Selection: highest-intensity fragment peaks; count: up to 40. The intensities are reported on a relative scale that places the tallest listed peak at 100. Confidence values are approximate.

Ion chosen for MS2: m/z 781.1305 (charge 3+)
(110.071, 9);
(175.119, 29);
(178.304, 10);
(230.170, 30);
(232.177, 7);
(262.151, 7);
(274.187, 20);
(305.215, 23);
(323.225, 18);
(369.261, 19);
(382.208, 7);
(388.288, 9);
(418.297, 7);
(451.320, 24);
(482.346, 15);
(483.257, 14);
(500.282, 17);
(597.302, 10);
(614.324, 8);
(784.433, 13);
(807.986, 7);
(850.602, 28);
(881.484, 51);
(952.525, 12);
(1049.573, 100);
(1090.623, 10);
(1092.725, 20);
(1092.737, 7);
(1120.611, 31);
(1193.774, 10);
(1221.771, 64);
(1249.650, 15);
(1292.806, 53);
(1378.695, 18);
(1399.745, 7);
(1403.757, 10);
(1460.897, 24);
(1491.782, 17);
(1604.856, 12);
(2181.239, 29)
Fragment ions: {"y(1) +R": 175.119, "y(2) +V": 274.187, "y(4) +PE": 500.282, "y(5) +N": 614.324, "y(7) +GI": 784.433, "y(8) +P": 881.484, "y(9) +A": 952.525, "y(10) +P": 1049.573, "y(11) +A": 1120.611, "y(12) +E": 1249.650, "y(13) +E": 1378.695, "y(14) +I": 1491.782, "y(15) +I": 1604.856, "b(1)++ +[TMTpro]-K[TMTpro]": 369.261, "b(2) +I": 850.602, "b(3)++ +I": 482.346, "b(4) +E": 1092.725, "b(5) +E": 1221.771, "b(6) +A": 1292.806, "b(8) +PA": 1460.897, "b(10)++ +PG": 807.986, "y(4)-NH3": 483.257, "y(5)-NH3": 597.302, "a(5)": 1193.774, "internal-PGIN": 382.208, "cleaved tag": 305.215}
Putative IDs:
  [TMTpro]-K[TMTpro]IIEEAPAPGINPEVR [firm, 99%]
Modified residues: a TMTpro tag on the N-terminus and a TMTpro tag on K1
Elemental formula: C93[13C]14H179N23[15N]4O30
Calculated mass: 2340.3662 Da
Intensity explained: 78%
Protein: Methylcrotonoyl-CoA carboxylase subunit alpha, mitochondrial (Mccc1, Q99MR8)
Position in protein: 280-295
Precursor neutral mass: 2340.370 Da
Residues whose order the peaks leave open: P13-E14

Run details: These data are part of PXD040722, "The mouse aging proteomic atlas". In terms of species, the sample is from Mus musculus. The sample was digested using trypsin. Source instrument: Orbitrap Fusion Lumos.